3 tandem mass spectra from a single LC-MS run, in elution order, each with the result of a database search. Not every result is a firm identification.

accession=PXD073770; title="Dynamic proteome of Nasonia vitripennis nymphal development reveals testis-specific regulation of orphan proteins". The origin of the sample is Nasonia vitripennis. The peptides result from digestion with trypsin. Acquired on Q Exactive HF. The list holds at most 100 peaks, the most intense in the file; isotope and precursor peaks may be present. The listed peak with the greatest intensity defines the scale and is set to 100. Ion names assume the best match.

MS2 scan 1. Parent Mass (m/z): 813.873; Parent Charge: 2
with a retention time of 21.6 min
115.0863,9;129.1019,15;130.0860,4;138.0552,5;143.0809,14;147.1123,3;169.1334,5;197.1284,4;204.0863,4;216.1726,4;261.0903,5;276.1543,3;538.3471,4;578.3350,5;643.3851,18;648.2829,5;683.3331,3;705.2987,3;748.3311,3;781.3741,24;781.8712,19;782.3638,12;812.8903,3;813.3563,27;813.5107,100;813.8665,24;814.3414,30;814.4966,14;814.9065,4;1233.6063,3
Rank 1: unidentified

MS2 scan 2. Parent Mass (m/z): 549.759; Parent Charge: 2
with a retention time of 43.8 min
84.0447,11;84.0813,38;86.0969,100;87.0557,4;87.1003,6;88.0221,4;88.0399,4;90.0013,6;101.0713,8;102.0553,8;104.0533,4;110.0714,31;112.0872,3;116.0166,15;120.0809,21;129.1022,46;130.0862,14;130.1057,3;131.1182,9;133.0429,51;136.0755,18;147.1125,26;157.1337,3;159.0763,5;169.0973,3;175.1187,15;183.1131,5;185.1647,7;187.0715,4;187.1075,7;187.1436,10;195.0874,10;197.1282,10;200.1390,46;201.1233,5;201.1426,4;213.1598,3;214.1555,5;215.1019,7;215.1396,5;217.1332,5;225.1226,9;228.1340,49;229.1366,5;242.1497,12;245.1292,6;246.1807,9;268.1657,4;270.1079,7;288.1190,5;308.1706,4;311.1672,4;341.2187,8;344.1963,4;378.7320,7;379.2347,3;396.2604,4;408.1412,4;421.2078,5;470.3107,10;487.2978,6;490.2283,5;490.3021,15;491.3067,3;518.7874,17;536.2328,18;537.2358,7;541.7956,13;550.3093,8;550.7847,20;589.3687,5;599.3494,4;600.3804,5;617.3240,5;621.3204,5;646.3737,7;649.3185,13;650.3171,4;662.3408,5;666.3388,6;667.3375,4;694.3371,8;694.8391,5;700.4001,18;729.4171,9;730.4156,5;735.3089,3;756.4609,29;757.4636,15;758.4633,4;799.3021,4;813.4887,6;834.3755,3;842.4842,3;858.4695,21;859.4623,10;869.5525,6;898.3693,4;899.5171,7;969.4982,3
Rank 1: no peptide assigned

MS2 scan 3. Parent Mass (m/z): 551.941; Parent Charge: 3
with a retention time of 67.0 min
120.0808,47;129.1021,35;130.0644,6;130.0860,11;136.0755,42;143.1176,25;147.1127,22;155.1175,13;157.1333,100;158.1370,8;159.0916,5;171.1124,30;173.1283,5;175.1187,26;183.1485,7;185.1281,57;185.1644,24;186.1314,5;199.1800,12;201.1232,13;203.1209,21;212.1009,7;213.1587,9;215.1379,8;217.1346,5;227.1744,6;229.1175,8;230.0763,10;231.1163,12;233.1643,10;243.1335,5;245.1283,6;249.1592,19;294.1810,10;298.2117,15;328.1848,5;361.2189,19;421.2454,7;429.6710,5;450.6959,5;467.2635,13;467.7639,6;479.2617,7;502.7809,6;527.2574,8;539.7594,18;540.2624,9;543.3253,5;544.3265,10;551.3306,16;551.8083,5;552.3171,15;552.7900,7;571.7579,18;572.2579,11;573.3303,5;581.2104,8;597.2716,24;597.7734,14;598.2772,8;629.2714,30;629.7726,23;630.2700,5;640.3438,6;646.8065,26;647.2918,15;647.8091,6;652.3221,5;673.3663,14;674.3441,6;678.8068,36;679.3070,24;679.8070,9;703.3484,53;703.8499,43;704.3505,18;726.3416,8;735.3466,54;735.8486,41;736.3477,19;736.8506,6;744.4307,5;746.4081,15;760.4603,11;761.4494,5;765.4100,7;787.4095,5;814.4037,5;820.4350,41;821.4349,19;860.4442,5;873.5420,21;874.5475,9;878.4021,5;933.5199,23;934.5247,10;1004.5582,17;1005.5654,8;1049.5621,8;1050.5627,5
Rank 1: not identified
Part of the spectrum fits: VAIFEHLFK/2 at m/z 552.32, with y1 147.1127, b2 171.1124, y2 294.1810, y4 544.3265, y5 673.3663, y6 820.4350, y7 933.5199, y8 1004.5582